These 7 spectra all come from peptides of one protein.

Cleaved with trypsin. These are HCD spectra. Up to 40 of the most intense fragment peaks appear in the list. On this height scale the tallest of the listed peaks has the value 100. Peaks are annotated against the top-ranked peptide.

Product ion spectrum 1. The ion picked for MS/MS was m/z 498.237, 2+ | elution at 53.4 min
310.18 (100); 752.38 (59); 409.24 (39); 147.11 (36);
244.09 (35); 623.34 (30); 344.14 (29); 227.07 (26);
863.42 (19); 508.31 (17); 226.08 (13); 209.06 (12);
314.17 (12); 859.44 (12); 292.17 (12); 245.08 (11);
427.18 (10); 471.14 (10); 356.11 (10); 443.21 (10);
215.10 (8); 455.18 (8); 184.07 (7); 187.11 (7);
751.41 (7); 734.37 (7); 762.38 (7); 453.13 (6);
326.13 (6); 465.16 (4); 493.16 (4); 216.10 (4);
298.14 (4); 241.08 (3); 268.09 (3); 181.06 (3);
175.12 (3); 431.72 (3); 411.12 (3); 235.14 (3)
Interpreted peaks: [(147.11, "y1"), (187.11, "int DV-28"), (215.10, "int DV"), (216.10, "a2"), (226.08, "b2-18"), (227.07, "b2-17"), (244.09, "b2"), (245.08, "int ED"), (292.17, "y2-18"), (310.18, "y2"), (314.17, "int DVV"), (326.13, "int EDV-18"), (344.14, "int EDV"), (356.11, "b3-17"), (409.24, "y3"), (431.72, "y7-18(2+)"), (443.21, "int EDVV"), (471.14, "b4-17"), (508.31, "y4"), (623.34, "y5"), (734.37, "y6-18"), (752.38, "y6"), (863.42, "y7-17")]
Leading candidate: DQEDVVYK, confident

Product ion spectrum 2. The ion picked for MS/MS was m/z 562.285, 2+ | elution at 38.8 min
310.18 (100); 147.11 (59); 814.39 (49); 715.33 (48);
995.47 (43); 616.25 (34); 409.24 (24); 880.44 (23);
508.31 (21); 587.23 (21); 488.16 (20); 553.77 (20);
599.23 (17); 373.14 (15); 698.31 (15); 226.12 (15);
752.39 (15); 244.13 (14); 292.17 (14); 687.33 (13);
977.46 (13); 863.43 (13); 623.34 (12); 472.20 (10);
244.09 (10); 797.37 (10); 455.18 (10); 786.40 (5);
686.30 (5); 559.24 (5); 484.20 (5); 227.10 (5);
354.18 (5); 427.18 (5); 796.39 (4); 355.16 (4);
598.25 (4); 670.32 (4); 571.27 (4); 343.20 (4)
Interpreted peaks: [(147.11, "y1"), (226.12, "b2-18"), (227.10, "b2-17"), (244.09, "int DQ"), (244.13, "b2"), (292.17, "y2-18"), (310.18, "y2"), (354.18, "b3-18"), (355.16, "b3-17"), (373.14, "int DQE"), (409.24, "y3"), (472.20, "int QEDV"), (484.20, "b4-17"), (488.16, "int DQED"), (508.31, "y4"), (553.77, "precursor-17(2+)"), (598.25, "b5-18"), (599.23, "b5-17"), (616.25, "b5"), (623.34, "y5"), (687.33, "a6"), (715.33, "b6"), (752.39, "y6"), (786.40, "a7"), (797.37, "b7-17"), (814.39, "b7"), (880.44, "y7"), (977.46, "b8"), (995.47, "y8")]
Leading candidate: KDQEDVVYK, confident

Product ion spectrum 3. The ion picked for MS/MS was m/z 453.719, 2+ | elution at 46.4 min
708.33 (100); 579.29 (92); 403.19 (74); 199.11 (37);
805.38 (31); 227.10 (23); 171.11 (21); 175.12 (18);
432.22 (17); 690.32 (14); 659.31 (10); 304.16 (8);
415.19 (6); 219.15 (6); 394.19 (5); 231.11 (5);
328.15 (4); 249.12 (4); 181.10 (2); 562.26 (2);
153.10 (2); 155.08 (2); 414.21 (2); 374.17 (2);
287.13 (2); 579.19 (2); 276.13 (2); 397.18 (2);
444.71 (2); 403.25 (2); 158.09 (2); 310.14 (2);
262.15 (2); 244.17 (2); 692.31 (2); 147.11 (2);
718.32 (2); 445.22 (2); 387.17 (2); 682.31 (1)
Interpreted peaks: [(158.09, "y1-17"), (171.11, "a2"), (175.12, "y1"), (181.10, "b2-18"), (199.11, "b2"), (227.10, "int PE"), (276.13, "int FQ"), (287.13, "y2-17"), (304.16, "y2"), (310.14, "b3-18"), (328.15, "b3"), (374.17, "int PEF"), (394.19, "y6-18(2+)"), (403.19, "y6(2+)"), (414.21, "y3-18"), (415.19, "y3-17"), (432.22, "y3"), (444.71, "precursor-18(2+)"), (562.26, "y4-17"), (579.29, "y4"), (690.32, "y5-18"), (708.33, "y5"), (805.38, "y6")]
Leading candidate: TPEFQER, confident

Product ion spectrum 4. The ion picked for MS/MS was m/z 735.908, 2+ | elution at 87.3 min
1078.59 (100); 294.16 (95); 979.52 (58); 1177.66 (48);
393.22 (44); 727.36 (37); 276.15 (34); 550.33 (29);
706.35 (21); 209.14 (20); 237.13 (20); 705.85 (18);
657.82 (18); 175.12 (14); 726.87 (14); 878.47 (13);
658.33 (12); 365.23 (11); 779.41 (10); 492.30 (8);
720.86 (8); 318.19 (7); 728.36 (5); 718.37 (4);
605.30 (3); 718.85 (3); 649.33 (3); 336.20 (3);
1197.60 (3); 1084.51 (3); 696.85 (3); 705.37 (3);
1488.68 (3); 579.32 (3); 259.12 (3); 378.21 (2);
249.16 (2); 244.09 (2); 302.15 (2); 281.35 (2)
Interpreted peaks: [(175.12, "y1"), (209.14, "int VH-28"), (237.13, "int VH"), (276.15, "b3-18"), (294.16, "b3"), (336.20, "int VHV"), (365.23, "a4"), (393.22, "b4"), (492.30, "b5"), (550.33, "y4"), (779.41, "y6"), (878.47, "y7"), (979.52, "y8"), (1078.59, "y9"), (1177.66, "y10")]
Leading candidate: GVHVVTVNDYLVR, confident

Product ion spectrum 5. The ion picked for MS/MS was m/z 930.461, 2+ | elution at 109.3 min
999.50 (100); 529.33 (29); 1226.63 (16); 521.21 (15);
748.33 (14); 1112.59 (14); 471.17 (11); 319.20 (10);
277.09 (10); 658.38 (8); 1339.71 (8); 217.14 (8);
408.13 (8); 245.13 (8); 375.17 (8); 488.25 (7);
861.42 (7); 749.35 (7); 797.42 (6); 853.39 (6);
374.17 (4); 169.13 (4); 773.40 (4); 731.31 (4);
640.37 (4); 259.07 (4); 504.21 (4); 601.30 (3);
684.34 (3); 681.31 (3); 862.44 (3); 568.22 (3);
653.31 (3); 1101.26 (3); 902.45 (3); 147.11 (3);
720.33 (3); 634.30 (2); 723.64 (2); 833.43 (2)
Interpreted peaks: [(147.11, "y1"), (217.14, "a2"), (245.13, "b2"), (259.07, "int EM(+15.99)-18"), (277.09, "int EM(+15.99)"), (319.20, "y3"), (374.17, "b3"), (375.17, "int M(+15.99)LN"), (408.13, "int MEM(+15.99)"), (471.17, "int PEDE"), (488.25, "int M(+15.99)LNI"), (504.21, "int EM(+15.99)LN"), (521.21, "b4"), (529.33, "y5"), (568.22, "int PEDEP"), (634.30, "b5"), (640.37, "y6-18"), (658.38, "y6"), (681.31, "int PEDEPI"), (684.34, "b6-64"), (731.31, "b6-17"), (748.33, "b6"), (773.40, "y7"), (797.42, "b7-64"), (833.43, "a7"), (861.42, "b7"), (902.45, "y8"), (999.50, "y9"), (1112.59, "y10"), (1226.63, "y11"), (1339.71, "y12")]
Leading candidate: IMEM(+15.99)LNIPEDEPITAK, confident

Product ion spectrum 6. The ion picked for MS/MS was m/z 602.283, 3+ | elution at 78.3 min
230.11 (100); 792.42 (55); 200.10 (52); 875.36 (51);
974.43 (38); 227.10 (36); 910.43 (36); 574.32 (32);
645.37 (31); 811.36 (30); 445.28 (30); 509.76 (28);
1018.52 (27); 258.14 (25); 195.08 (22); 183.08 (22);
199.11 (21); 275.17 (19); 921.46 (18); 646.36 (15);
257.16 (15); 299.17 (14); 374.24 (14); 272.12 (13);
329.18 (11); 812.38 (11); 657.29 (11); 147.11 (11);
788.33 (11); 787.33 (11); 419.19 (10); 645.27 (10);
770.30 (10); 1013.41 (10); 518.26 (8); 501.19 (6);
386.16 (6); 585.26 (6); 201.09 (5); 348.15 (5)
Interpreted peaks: [(147.11, "y1"), (183.08, "b2-17"), (199.11, "int PE-28"), (200.10, "b2"), (201.09, "int AE"), (227.10, "int PE"), (257.16, "y2-18"), (258.14, "y2-17"), (272.12, "int AEA"), (275.17, "y2"), (299.17, "b3"), (348.15, "int EFA"), (374.24, "y3"), (386.16, "int VGND"), (419.19, "int FAEA"), (445.28, "y4"), (509.76, "y9(2+)"), (574.32, "y5"), (585.26, "b6"), (770.30, "b8-17"), (787.33, "b8"), (788.33, "b8 13C"), (792.42, "y7"), (921.46, "y8"), (1013.41, "b10"), (1018.52, "y9")]
Leading candidate: AQVGNDDSPEFAEAVQK, confident

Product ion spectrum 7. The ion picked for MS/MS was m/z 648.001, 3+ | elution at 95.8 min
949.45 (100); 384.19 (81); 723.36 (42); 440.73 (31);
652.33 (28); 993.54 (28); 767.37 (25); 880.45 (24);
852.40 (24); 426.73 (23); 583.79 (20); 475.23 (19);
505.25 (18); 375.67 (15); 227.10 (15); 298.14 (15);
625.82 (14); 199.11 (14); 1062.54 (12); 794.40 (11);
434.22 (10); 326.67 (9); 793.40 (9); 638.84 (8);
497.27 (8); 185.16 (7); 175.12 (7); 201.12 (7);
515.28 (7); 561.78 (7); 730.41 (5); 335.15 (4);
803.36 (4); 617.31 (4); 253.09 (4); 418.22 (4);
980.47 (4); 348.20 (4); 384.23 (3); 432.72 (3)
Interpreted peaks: [(175.12, "y1"), (199.11, "int PE-28"), (201.12, "int TV"), (227.10, "int PE"), (253.09, "int HD"), (298.14, "b3-17"), (326.67, "b6(2+)"), (335.15, "y2"), (375.67, "b7-17(2+)"), (384.19, "b7(2+)"), (434.22, "y3"), (440.73, "b8(2+)"), (475.23, "y8(2+)"), (497.27, "b9(2+)"), (505.25, "y4"), (515.28, "b5"), (723.36, "y6"), (767.37, "b7"), (852.40, "y7"), (880.45, "b8"), (949.45, "y8"), (993.54, "b9"), (1062.54, "y9")]
Leading candidate: KGETVHDILPEAFAVC(+57.02)R, confident

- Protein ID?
  Protein translocase subunit SecA (secA, Q6MR29, Bdellovibrio bacteriovorus).

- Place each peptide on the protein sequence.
  TPEFQER (47-53), KGETVHDILPEAFAVCR (56-72), GVHVVTVNDYLVR (125-137), KDQEDVVYK (403-411), DQEDVVYK (404-411), AQVGNDDSPEFAEAVQK (507-523), IMEMLNIPEDEPITAK (593-608).

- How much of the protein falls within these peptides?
  9% (79 of 889 residues).